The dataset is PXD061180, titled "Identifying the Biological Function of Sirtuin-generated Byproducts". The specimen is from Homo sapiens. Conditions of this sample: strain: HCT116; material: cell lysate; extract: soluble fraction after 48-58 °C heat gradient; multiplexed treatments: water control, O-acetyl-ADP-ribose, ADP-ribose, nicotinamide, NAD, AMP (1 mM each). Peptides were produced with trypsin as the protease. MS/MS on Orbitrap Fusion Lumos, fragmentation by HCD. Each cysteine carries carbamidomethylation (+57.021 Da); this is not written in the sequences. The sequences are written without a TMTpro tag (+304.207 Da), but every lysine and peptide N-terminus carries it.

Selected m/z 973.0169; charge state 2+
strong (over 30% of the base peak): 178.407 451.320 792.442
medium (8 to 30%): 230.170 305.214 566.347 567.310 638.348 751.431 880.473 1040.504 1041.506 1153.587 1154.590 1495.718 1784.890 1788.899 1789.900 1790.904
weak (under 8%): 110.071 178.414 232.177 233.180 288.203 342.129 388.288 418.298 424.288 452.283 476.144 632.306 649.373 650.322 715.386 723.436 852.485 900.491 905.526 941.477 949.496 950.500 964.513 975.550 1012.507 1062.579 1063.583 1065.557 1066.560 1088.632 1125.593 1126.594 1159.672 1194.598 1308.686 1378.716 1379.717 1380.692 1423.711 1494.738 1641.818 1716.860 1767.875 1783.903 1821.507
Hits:
1) FDALECLPEDK (confident)
Modifications: only the fixed ones | Calculated monoisotopic mass: 1944.0160 Da | Intensity explained: 46% | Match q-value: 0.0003 | Source protein: Ubiquitin-like modifier-activating enzyme 1 (UBA1, P22314) | Residues: 426-436 | Protein's organism: Homo sapiens | Residues whose order the peaks leave open: P8-E9
Peaks accounted for: 451.320 -> y1 | 566.347 -> y2 | 792.442 -> y4 | 905.526 -> y5 | 1065.557 -> y6 | 1194.598 -> y7 | 1378.716 -> y9 | 452.283 -> b1 | 567.310 -> b2 | 638.348 -> b3 | 751.431 -> b4 | 880.473 -> b5 | 1040.504 -> b6 | 1153.587 -> b7 | 424.288 -> a1 | 723.436 -> a4 | 852.485 -> a5 | 1012.507 -> a6 | 1125.593 -> a7 | 342.129 -> internal PED | 305.214 -> tag ion | 1041.506 -> b6 13C | 1066.560 -> y6 13C | 1126.594 -> a7 13C